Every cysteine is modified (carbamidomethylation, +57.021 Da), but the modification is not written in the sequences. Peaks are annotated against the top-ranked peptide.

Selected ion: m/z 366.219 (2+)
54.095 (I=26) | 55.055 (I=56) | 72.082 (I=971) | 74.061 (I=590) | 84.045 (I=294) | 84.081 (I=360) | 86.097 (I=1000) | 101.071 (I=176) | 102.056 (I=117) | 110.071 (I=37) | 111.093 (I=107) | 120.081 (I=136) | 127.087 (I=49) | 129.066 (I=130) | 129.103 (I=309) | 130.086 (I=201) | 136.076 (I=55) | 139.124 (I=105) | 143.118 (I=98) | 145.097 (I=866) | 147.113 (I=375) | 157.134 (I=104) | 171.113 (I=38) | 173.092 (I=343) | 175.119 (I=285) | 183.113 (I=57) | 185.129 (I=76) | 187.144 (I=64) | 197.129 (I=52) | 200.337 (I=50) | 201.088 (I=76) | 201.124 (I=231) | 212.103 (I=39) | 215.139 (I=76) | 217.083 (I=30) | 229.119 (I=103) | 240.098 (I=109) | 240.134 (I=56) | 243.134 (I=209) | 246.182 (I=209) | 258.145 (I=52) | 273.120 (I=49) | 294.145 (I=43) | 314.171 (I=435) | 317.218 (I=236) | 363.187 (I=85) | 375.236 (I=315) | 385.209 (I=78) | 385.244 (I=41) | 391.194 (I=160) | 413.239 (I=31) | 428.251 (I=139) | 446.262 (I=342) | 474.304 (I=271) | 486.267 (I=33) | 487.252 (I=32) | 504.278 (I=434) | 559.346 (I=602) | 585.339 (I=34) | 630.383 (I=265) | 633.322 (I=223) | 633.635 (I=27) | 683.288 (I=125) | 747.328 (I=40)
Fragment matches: 86.097 Imm-L/I; 72.082 Imm-V; 145.097 a2; 559.346 y5; 74.061 a1; 314.171 int AIE; 147.113 y1; 84.081 Imm-K-17; 173.092 b2; 446.262 y4; 129.103 y1-18; 84.045 Imm-E-18; 630.383 y6; 317.218 y3; 243.134 int IE; 246.182 y2; 130.086 y1-17; 428.251 y4-18; 102.056 Imm-E; 157.134 int AI-28; 143.118 int AV-28; 385.209 int AIEA; 215.139 int IE-28; 185.129 int AI; 201.088 int EA; 171.113 int AV; 413.239 int IEAV
Putative peptide: TAIEAVK
How sure: very strong
Not ruled out: none found
Calculated monoisotopic mass: 730.4225 Da; Share of listed intensity explained: 68%; Bonds covered: 6 of 6; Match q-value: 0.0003; Protein match: Uridine phosphorylase (udp, A0A0B7GXK4)

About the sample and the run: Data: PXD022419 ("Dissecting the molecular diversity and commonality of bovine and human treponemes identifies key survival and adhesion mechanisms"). Recorded for this sample: organism: Treponema phagedenis; material: cell pellet. The protein sample was treated with trypsin for digestion. Measured on Q Exactive.